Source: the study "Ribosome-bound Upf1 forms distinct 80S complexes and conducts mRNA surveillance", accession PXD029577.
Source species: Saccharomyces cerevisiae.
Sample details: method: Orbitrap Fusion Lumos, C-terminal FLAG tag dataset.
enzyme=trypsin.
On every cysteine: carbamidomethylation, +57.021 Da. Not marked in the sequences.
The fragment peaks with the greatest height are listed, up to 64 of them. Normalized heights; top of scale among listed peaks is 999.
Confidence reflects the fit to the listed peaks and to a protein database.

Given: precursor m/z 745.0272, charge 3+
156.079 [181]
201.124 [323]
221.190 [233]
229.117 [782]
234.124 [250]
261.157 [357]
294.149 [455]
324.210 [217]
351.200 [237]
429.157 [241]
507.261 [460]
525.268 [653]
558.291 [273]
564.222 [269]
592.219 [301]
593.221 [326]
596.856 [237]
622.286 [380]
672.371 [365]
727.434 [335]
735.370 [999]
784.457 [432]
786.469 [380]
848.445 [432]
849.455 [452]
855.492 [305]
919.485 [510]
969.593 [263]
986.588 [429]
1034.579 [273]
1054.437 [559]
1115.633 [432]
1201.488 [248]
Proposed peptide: VEFSPCGNYFLAILDNVM[Oxidation]K
Assignment confidence: 0.99
Calculated monoisotopic mass: 2232.0595 Da | Mass error: +0.1 ppm | Intensity explained: 60% | Backbone bonds with an ion: 9 of 18 | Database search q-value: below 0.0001 | Protein match: Eukaryotic translation initiation factor 3 subunit I (TIF34, P40217) | Position in protein: 99-117 | Taxon: Saccharomyces cerevisiae | Observed mass: 2232.060 Da | Residues the ladder does not order: V1-E2, F3-Y9, N16-V17, M18-K19
Fragment assignments: 201.124 is a2 | 229.117 is b2 | 261.157 is int. FL | 294.149 is y2 | 429.157 is int. PCGN | 507.261 is y4 | 558.291 is y5-CH4SO | 592.219 is int. PCGNY | 622.286 is y5 | 735.370 is y6 | 784.457 is y7-CH4SO | 848.445 is y7 | 849.455 is y7 M+1 | 855.492 is y8-CH4SO | 919.485 is y8 | 1054.437 is b9 | 1201.488 is b10